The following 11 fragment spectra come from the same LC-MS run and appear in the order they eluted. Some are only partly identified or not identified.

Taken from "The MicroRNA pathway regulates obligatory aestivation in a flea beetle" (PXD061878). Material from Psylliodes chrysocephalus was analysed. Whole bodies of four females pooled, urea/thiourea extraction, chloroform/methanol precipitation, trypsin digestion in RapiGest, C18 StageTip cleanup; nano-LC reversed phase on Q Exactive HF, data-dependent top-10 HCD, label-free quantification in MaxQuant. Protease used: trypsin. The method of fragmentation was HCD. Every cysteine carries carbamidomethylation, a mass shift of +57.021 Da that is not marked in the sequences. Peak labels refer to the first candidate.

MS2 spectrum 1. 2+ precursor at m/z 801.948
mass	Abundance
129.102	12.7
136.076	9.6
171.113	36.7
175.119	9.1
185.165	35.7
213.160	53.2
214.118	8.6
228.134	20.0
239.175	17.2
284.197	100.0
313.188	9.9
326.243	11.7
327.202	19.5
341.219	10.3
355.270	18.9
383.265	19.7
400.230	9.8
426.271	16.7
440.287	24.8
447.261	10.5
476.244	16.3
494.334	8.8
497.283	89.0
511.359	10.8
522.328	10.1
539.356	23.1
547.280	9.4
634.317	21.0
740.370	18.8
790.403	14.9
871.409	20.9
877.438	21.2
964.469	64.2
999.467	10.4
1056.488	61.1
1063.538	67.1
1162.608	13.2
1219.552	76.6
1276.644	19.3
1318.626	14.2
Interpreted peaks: y4+ 476.244, y5+ 547.280, y6+ 634.317, y8+ 790.403, y9+ 877.438, y10+ 964.469, y11+ 1063.538, y12+ 1162.608, y13+ 1276.644, b2+ 213.160, b3+ 326.243, b4+ 440.287, b5+ 539.356, y1-H2O+ 129.102, b5-NH3+ 522.328, a2+ 185.165, a5+ 511.359, internal NVV 313.188, internal LNV 327.202, internal LLN 341.219, internal LNVV 426.271
ID: VLLNVVSSGVSASQNK as its M+1 isotope 99%
Mods: none
Chemical formula: C68H120N20O24
Precursor neutral mass: 1601.881 Da (M+1 peak)

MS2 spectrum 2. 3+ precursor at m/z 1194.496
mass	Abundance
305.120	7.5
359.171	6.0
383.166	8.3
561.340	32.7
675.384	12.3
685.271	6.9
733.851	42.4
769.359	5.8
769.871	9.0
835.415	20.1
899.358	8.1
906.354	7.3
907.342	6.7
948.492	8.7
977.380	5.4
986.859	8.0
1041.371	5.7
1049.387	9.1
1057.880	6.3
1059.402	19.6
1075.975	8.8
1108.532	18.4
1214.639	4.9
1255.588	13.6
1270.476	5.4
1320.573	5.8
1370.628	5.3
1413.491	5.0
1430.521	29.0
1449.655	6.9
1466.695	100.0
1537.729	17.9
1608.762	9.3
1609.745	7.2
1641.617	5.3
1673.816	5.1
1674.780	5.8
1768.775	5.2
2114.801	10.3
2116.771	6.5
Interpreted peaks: y5+ 561.340, y6+ 675.384, y7+ 835.415, y8+ 948.492, y9+ 1108.532, y10+ 1255.588, y12+ 1466.695, y12++ 733.851, y13+ 1537.729, y13++ 769.359, y14+ 1608.762, y15+ 1768.775, y19++ 1075.975, b8+ 899.358, b9+ 1059.402, b12+ 1270.476, b13+ 1430.521, b15+ 1641.617, b18++ 986.859, b20+ 2114.801, b20++ 1057.880, y12-NH3+ 1449.655, b9-H2O+ 1041.371, b13-NH3+ 1413.491, b20-NH3++ 1049.387, internal PNF 359.171, internal PNGN 383.166
ID: NSETCVAHCPGGCPNGNCAAPNFCICNPGFIK as its M+1 isotope 90%
Mods: only the fixed ones
Chemical formula: C146H222N46O48S6
Precursor neutral mass: 3580.466 Da (M+1 peak)

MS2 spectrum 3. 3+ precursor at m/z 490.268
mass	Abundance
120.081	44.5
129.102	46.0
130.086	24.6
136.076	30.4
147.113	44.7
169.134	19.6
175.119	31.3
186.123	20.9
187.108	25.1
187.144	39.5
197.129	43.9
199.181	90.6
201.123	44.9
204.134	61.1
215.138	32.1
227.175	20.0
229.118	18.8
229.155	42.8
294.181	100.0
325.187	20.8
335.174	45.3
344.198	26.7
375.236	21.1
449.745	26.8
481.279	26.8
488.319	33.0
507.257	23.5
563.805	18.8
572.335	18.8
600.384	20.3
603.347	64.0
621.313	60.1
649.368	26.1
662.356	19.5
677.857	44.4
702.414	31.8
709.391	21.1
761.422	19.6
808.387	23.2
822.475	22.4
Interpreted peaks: y1+ 147.113, y2+ 204.134, y3+ 335.174, y6+ 662.356, y7+ 761.422, y8++ 449.745, y9++ 507.257, y10++ 563.805, y11++ 621.313, y12++ 677.857, b2+ 227.175, y1-H2O+ 129.102, y1-NH3+ 130.086, y2-H2O+ 186.123, y2-NH3+ 187.108, a2+ 199.181, internal LVM 344.198
ID: ILDIDHVDLVMGK as its M+1 isotope 99%
Mods: none
Chemical formula: C65H110N16O20S
Precursor neutral mass: 1467.782 Da (M+1 peak)

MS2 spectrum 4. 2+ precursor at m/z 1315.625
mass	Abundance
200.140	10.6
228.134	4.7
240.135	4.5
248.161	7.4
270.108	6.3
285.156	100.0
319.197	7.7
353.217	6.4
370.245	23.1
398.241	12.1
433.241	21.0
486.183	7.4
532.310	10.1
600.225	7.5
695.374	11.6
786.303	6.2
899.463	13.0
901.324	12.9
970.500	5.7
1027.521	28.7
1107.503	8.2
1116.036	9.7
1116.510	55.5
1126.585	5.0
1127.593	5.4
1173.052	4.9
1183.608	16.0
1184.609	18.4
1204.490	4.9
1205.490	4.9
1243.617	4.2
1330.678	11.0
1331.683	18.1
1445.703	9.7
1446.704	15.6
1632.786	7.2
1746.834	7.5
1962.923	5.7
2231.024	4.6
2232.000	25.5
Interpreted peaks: y2+ 248.161, y3+ 319.197, y4+ 433.241, y5+ 532.310, y6+ 695.374, y8+ 899.463, y9+ 970.500, y10+ 1027.521, y11+ 1126.585, y12+ 1183.608, y13+ 1330.678, y14+ 1445.703, y21+ 2232.000, y21++ 1116.510, y22++ 1173.052, b3+ 285.156, b4+ 398.241, y21-H2O++ 1107.503, a4+ 370.245, internal LN-CO 200.140, internal LN 228.134, internal PGD 270.108, internal PGDSE 486.183, y11+ 13C 1127.593, y12+ 13C 1184.609, y13+ 13C 1331.683, y14+ 13C 1446.704
ID: GLNIPGDSEN[+0.9840]WDFGVGAGFYVNATK as its M+1 isotope 85%
Mods: deamidation on N10
Chemical formula: C119H169N29O39
Precursor neutral mass: 2629.235 Da (M+1 peak)

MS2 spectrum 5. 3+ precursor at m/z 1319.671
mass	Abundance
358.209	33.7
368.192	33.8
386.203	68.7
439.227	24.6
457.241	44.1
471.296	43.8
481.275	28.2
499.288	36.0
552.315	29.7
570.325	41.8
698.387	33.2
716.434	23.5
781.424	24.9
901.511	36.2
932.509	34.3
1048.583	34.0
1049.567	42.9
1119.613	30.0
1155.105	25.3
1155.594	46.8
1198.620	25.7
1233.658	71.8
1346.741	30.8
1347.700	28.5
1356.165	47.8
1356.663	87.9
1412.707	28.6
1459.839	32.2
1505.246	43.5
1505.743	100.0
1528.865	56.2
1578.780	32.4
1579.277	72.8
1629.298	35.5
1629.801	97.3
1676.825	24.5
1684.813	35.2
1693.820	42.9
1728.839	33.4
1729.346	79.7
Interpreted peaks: y6+ 716.434, y8+ 901.511, y9+ 1048.583, y10+ 1119.613, y11+ 1233.658, y12+ 1346.741, y13+ 1459.839, y21++ 1155.105, y22++ 1198.620, y25++ 1356.165, y26++ 1412.707, y28++ 1505.246, y29++ 1578.780, y30++ 1629.298, y32++ 1728.839, b5+ 386.203, b6+ 499.288, b7+ 570.325, b8+ 698.387, y31-NH3++ 1684.813, b5-H2O+ 368.192, b6-H2O+ 481.275, b7-H2O+ 552.315, b9-H2O+ 781.424, b17-NH3+ 1629.801, a5+ 358.209, a6+ 471.296, y25++ 13C 1356.663, y28++ 13C 1505.743, y29++ 13C 1579.277, y32++ 13C 1729.346
ID: LGGSALAQTFGQLGEESPDVHNATDLINAFNATQQLVK as its M+2 isotope 55% / LGGSALAQTFGQ[+0.9840]LGEESPDVHNATDLINAFNATQQLVK as its M+1 isotope 30% / LGGSALAQTFGQLGEESPDVHN[+0.9840]ATDLINAFNATQQLVK as its M+1 isotope 5%
Deamidation and a 13C precursor both add about 1 Da.
Precursor neutral mass: 3955.991 Da (M+2 peak)

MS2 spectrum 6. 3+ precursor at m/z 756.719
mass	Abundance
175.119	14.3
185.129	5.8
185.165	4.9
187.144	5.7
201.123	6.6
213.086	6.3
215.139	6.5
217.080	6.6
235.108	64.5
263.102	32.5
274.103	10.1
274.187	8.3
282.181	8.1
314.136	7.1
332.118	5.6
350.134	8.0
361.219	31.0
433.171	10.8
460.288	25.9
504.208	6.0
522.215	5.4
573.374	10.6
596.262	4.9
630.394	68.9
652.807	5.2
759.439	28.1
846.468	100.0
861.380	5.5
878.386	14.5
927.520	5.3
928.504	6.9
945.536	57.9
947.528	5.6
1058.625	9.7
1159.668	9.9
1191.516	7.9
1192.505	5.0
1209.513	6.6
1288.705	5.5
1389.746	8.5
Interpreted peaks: y1+ 175.119, y2+ 274.187, y3+ 361.219, y4+ 460.288, y5+ 573.374, y6+ 630.394, y7+ 759.439, y8+ 846.468, y9+ 945.536, y10+ 1058.625, y11+ 1159.668, y12+ 1288.705, y13+ 1389.746, b2+ 263.102, b3+ 350.134, b5+ 522.215, b8+ 878.386, y9-H2O+ 927.520, y9-NH3+ 928.504, b4-H2O+ 433.171, b5-H2O+ 504.208, b11-H2O+ 1191.516, b11-NH3+ 1192.505, a2+ 235.108, internal IT-CO 187.144, internal IT 215.139, internal SE 217.080, internal SEG 274.103
ID: DFSTAENITETLVSEGLVSVR as its M+1 isotope 99%
Mods: none
Chemical formula: C97H159N25O37
Precursor neutral mass: 2267.135 Da (M+1 peak)

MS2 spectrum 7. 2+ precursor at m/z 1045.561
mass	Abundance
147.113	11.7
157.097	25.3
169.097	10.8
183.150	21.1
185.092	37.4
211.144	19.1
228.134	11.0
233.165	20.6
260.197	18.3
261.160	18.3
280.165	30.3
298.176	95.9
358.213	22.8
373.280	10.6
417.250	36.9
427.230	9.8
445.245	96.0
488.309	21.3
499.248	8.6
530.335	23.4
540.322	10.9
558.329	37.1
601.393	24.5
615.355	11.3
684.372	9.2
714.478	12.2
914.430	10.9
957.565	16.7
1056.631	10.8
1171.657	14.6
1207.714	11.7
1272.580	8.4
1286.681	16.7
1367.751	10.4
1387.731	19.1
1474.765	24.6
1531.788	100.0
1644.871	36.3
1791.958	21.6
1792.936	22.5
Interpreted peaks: y1+ 147.113, y2+ 260.197, y3+ 373.280, y4+ 488.309, y5+ 601.393, y6+ 714.478, y8+ 957.565, y9+ 1056.631, y10+ 1171.657, y11+ 1286.681, y12+ 1387.731, y13+ 1474.765, y14+ 1531.788, y15+ 1644.871, b2+ 185.092, b3+ 298.176, b4+ 445.245, b5+ 558.329, b6+ 615.355, b3-H2O+ 280.165, b4-H2O+ 427.230, b5-H2O+ 540.322, b7-H2O+ 684.372, a2+ 157.097, a4+ 417.250, a5+ 530.335, internal PI-CO 183.150, internal PI 211.144, internal IF-CO 233.165, internal IF 261.160, internal PIF 358.213
ID: SPIFLGSTDDVNEILDIIK as its M+1 isotope 99%
Mods: none
Chemical formula: C94H153N21O32
Precursor neutral mass: 2089.107 Da (M+1 peak)

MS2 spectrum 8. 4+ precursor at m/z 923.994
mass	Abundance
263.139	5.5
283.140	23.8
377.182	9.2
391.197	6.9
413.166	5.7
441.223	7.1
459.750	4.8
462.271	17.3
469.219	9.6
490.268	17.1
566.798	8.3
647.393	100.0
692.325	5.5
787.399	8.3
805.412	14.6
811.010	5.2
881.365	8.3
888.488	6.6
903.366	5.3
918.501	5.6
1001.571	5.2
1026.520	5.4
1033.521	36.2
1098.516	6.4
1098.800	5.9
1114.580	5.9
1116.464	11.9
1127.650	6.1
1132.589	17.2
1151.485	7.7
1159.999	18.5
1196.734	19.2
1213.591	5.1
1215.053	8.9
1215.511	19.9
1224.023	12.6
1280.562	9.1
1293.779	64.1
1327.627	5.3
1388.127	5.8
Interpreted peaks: y11+ 1196.734, y12+ 1293.779, y12++ 647.393, b2+ 263.139, b4+ 377.182, b5+ 490.268, b9+ 888.488, b10+ 1001.571, a5+ 462.271, internal PNA 283.140, internal PNAW 469.219
ID: YVGGIPTSLINSGQQWDLPNAWPPLQDTIVLGLK as its M+2 isotope 45% / YVGGIPTSLIN[+0.9840]SGQQWDLPNAWPPLQDTIVLGLK as its M+1 isotope 5% / YVGGIPTSLINSGQQWDLPN[+0.9840]AWPPLQDTIVLGLK as its M+1 isotope 5%
Deamidation and a 13C precursor both add about 1 Da.
Precursor neutral mass: 3691.947 Da (M+2 peak)

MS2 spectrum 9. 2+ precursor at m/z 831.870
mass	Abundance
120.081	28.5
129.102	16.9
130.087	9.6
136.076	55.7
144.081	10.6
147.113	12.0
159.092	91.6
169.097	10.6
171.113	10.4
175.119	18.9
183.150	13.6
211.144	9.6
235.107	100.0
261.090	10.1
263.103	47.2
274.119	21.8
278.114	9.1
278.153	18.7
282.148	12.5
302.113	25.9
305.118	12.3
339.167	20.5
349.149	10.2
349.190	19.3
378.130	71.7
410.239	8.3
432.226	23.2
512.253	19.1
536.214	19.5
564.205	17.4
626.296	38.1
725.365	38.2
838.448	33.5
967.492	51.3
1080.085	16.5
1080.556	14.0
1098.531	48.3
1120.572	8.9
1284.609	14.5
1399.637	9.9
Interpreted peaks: y1+ 147.113, y2+ 278.153, y3+ 349.190, y4+ 512.253, y5+ 626.296, y6+ 725.365, y7+ 838.448, y8+ 967.492, y9+ 1098.531, y10+ 1284.609, y11+ 1399.637, b2+ 263.103, b3+ 378.130, b4+ 564.205, y1-H2O+ 129.102, y1-NH3+ 130.087, a2+ 235.107, a4+ 536.214, internal ME 261.090, internal DW-CO 274.119, internal NY 278.114, internal DW 302.113, internal NYA 349.149, imm F 120.081, imm Y 136.076, imm W 159.092
ID: DFDWMELVNYAMK as its M+1 isotope 99%
Mods: none
Chemical formula: C76H108N16O22S2
Precursor neutral mass: 1661.725 Da (M+1 peak)

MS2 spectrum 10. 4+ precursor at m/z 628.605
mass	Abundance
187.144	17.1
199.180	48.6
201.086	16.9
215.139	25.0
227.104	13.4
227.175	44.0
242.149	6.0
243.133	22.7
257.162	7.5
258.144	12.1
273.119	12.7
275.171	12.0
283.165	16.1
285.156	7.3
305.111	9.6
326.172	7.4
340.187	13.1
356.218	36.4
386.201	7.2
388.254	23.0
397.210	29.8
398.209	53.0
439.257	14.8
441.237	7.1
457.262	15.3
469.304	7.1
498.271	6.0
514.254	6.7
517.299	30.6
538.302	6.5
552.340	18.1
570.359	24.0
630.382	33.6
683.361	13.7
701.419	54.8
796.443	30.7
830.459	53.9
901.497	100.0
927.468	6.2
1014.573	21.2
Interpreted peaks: y2+ 275.171, y3+ 388.254, y4+ 517.299, y5+ 630.382, y6+ 701.419, y7+ 830.459, y8+ 901.497, y9+ 1014.573, b2+ 227.175, b3+ 356.218, b4+ 469.304, b7+ 796.443, y2-H2O+ 257.162, y2-NH3+ 258.144, b5-H2O+ 552.340, a2+ 199.180, internal IT-CO 187.144, internal AE 201.086, internal IT 215.139, internal PE 227.104, internal LQ 242.149, internal LE 243.133, internal GNT 273.119, internal LGN 285.156, internal PEL 340.187, internal TLGN 386.201, internal LEIT 457.262
ID: ILEITPELTTLGNTLAEALELQK as its M+1 isotope 98%
Mods: none
Chemical formula: C112H192N26O38
Precursor neutral mass: 2510.391 Da (M+1 peak)

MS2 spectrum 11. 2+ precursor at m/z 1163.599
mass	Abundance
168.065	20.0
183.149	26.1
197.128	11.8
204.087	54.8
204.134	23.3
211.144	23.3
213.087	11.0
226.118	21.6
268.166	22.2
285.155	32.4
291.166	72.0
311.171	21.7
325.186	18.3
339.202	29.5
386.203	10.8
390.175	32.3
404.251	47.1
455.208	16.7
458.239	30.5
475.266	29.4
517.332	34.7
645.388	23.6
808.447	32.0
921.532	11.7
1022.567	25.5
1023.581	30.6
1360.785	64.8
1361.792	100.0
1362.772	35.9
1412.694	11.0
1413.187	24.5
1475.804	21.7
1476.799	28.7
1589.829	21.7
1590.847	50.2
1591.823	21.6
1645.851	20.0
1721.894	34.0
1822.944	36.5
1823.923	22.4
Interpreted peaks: y2+ 204.134, y3+ 291.166, y4+ 404.251, y5+ 517.332, y6+ 645.388, y7+ 808.447, y8+ 921.532, y12+ 1360.785, y13+ 1475.804, y14+ 1590.847, y15+ 1721.894, y16+ 1822.944, b4+ 390.175, internal PL-CO 183.149, internal PL 211.144, internal DP 213.087, internal NGL 285.155, internal PLQ 339.202, internal NGLT 386.203, y12+ 13C 1361.792, y13+ 13C 1476.799
ID: FANGLTMN[+0.9840]DPLQTLYQLLSGK as its M+1 isotope 90%
Mods: deamidation on N8
Chemical formula: C104H165N25O33S
Precursor neutral mass: 2325.183 Da (M+1 peak)